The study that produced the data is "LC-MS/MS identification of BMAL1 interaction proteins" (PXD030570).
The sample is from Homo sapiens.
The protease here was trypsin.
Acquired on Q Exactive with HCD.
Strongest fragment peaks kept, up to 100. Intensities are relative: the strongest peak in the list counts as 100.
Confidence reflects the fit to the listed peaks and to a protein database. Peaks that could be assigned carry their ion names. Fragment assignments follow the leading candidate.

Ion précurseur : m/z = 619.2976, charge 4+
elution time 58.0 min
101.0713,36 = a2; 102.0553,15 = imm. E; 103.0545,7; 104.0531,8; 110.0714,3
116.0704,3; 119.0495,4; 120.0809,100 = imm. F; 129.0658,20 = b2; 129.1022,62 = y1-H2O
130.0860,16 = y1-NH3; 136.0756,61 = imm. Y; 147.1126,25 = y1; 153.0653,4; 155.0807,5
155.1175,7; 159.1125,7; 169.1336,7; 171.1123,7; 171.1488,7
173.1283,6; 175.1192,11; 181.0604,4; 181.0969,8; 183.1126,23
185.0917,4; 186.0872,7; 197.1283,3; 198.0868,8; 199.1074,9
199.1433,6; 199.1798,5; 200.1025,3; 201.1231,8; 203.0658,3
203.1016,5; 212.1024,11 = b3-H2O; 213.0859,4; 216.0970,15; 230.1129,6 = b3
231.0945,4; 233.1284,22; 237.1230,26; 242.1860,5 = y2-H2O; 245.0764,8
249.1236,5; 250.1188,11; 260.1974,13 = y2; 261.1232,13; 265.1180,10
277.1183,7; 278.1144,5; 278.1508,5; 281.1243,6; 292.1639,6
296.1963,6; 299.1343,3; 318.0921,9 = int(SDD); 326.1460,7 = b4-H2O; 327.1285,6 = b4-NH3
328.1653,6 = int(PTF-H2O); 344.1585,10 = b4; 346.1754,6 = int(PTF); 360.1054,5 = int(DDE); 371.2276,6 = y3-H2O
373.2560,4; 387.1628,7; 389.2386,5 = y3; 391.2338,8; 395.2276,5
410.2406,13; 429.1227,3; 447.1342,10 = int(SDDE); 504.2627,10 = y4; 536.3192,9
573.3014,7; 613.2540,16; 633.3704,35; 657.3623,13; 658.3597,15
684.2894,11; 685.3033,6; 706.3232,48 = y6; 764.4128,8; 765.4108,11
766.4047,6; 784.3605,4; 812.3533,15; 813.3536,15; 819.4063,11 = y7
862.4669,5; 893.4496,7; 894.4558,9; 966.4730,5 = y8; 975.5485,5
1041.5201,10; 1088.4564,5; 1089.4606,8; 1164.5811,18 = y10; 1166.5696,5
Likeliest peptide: GATNPYTEANYKPTFLSDDELK, very high, 99%
Modified residues: none
Precursor error: -1.5 ppm
Matched intensity: 47%
Protein match: Basic helix-loop-helix ARNT-like protein 1 (BMAL1, O00327)
Location: 127-148
Protein's organism: Homo sapiens
Measured neutral mass: 2473.161 Da
Order not fixed by the main ion series: G1-A2, P5-K12, P13-T14, S17-D18
Probable second peptide in the scan: DRDPEAQFEMPYVVR (3+, m/z 617.96): y1 175.12, y3 373.26, b3 387.16, y4 536.32, b5 613.25, y5 633.37, b6 684.29, y6 764.41, b7 812.35, y7 893.45, b9 1088.46